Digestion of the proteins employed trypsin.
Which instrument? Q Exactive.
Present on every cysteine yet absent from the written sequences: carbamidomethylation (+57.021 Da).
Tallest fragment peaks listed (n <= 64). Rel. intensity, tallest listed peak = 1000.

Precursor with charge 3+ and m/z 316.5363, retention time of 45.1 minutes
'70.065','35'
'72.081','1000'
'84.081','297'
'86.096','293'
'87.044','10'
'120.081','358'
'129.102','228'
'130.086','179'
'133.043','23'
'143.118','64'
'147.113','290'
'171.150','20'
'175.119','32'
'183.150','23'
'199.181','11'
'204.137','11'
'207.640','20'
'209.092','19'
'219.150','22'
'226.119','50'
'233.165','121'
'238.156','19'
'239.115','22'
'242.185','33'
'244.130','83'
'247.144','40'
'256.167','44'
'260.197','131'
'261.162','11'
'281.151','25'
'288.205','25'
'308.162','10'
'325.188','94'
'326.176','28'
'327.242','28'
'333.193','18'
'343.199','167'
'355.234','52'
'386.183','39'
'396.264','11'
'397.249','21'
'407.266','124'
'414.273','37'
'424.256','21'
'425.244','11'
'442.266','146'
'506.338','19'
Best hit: DKVVVFLK
Probability correct: 0.99
Molecular formula: C46H78N10O11 | Calculated monoisotopic mass: 946.5852 Da | Precursor mass error: +2.0 ppm | Share of listed intensity explained: 88% | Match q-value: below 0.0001 | Measured neutral mass: 946.587 Da | Stretches of unproven order: D1-K2
Fragment annotation:
'70.065','35' ?
'72.081','1000' immonium V
'84.081','297' immonium K-NH3
'86.096','293' immonium L/I
'87.044','10' ?
'120.081','358' immonium F
'129.102','228' y1-H2O
'130.086','179' y1-NH3
'133.043','23' ?
'143.118','64' ?
'147.113','290' y1
'171.150','20' ?
'175.119','32' ?
'183.150','23' ?
'199.181','11' ?
'204.137','11' y3^2
'207.640','20' ?
'209.092','19' ?
'219.150','22' VF-CO internal
'226.119','50' b2-H2O
'233.165','121' FL-CO internal
'238.156','19' ?
'239.115','22' ?
'242.185','33' y2-H2O
'244.130','83' b2
'247.144','40' VF internal
'256.167','44' ?
'260.197','131' y2
'261.162','11' FL internal
'281.151','25' ?
'288.205','25' ?
'308.162','10' ?
'325.188','94' b3-H2O
'326.176','28' b3-NH3
'327.242','28' KVV internal
'333.193','18' ?
'343.199','167' b3
'355.234','52' ?
'386.183','39' ?
'396.264','11' ?
'397.249','21' ?
'407.266','124' y3
'414.273','37' a4
'424.256','21' b4-H2O
'425.244','11' b4-NH3
'442.266','146' b4
'506.338','19' y4